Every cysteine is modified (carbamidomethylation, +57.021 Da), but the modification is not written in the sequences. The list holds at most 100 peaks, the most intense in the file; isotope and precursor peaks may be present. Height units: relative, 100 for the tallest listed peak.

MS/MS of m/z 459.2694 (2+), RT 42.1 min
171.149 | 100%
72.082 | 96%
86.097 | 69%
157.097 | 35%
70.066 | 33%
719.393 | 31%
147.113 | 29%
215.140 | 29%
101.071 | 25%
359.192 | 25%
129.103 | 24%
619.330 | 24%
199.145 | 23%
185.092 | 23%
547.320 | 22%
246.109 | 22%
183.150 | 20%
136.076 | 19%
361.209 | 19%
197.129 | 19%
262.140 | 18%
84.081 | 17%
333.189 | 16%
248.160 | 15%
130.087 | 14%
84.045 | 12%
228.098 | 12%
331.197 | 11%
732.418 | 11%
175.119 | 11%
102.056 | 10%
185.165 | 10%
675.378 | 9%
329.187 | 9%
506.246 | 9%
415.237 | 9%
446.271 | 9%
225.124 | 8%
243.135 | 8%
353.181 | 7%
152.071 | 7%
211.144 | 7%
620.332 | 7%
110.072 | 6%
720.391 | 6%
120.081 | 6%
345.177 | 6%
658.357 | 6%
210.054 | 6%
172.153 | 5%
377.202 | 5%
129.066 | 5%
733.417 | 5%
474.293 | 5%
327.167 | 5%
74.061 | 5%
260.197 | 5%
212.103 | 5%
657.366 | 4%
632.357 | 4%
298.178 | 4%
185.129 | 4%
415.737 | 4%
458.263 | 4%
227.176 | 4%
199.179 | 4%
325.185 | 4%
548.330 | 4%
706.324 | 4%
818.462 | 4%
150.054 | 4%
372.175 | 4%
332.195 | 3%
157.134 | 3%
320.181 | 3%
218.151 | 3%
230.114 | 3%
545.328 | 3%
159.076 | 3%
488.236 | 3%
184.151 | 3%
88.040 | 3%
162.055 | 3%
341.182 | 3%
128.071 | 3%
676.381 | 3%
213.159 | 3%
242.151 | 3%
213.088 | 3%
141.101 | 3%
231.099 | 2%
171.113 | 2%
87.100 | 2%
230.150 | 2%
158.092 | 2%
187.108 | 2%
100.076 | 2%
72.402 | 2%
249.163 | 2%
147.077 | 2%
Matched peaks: 147.113: y1 +K, 262.140: y2 +D, 361.209: y3 +V, 474.293: y4 +I, 545.328: y5 +A, 632.357: y6 +S, 719.393: y7 +S, 818.462: y8 +V, 199.145: b2 +VV, 129.103: y1-H2O, 130.087: y1-NH3, 171.149: a2, 228.098: internal SSA-H2O, 246.109: internal SSA, 345.177: internal VSSA, 359.192: internal SSAI, 72.082: imm(V), 84.081: imm(K-NH3), 86.097: imm(L/I), 88.040: imm(D), 87.100: imm(L/I) isotope, 172.153: a2 isotope, 720.391: y7 isotope
Top candidate: VVSSAIVDK
ID confidence: near certain
Elemental formula: C40H72N10O14; Precursor error: +1.4 ppm; Explained intensity: 47%; Bond coverage: 8 of 8; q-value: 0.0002; Organism: Caenorhabditis elegans; Precursor neutral mass: 916.524 Da; Order not shown by the fragments: none
Probable second peptide in the scan: SPILEETK [z=2] - 185.092: b2, 248.160: y2, 298.178: b3, 377.202: y3, 506.246: y4, 619.330: y5, 732.418: y6

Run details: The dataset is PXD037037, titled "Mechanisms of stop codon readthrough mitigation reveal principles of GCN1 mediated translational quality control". The study covers Caenorhabditis elegans and Homo sapiens. The protease used was trypsin. Recorded with HCD fragmentation (instrument: Q Exactive HF).